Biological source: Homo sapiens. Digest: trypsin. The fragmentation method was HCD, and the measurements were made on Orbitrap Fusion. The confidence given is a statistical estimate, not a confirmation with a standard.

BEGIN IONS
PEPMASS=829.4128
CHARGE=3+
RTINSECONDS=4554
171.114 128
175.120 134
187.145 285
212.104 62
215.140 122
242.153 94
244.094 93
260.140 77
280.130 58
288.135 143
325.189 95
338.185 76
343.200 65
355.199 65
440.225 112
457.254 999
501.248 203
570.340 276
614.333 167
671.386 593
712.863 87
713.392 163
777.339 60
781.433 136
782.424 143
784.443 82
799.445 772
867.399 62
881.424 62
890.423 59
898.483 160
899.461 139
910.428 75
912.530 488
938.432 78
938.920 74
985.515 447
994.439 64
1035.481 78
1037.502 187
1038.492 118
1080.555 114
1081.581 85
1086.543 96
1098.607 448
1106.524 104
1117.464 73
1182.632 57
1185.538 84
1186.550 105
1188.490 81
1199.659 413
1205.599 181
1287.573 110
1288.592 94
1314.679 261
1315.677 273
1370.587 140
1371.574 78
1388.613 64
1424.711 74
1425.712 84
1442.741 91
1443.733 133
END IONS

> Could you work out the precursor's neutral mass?
Mass (neutral) 2485.217 Da, computed as (m/z − 1.00728) × 3.

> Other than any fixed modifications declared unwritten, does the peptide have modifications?
Yes, as follows: trioxidation on C12.

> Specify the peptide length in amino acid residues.
A total of 23 residues.

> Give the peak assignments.
175.120 = y1 +R, 457.254 = y4 +PQG, 570.340 = y5 +L, 671.386 = y6 +T, 799.445 = y7 +Q, 912.530 = y8 +L, 1098.607 = y9 +W, 1199.659 = y10 +T, 171.114 = b2 +AV, 1037.502 = b11, 1188.490 = b12 +C(triox), 1287.573 = b13 +V, 1388.613 = b14 +T, 440.225 = y4-NH3, 781.433 = y7-H2O, 782.424 = y7-NH3, 1081.581 = y9-NH3, 1182.632 = y10-NH3, 355.199 = b4-H2O, 1371.574 = b14-NH3, 187.145 = int. TL-CO, 215.140 = int. TL, 242.153 = int. LQ, 260.140 = int. TW-CO, 288.135 = int. TW, 325.189 = int. LQT-H2O, 343.200 = int. LQT

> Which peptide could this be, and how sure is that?
AVTTLDGHGGQC(triox)VTWLQTLPQGR (highly likely, 90%)

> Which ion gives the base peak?
m/z 457.254 is identified as y4, representing the last 4 residues (PQGR), charge 1+.

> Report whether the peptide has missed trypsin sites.
No missed cleavages.

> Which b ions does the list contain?
b2, b11, b12, b13 and b14.

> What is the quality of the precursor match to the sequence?
The theoretical m/z is 829.4079, which gives an error of +5.9 ppm.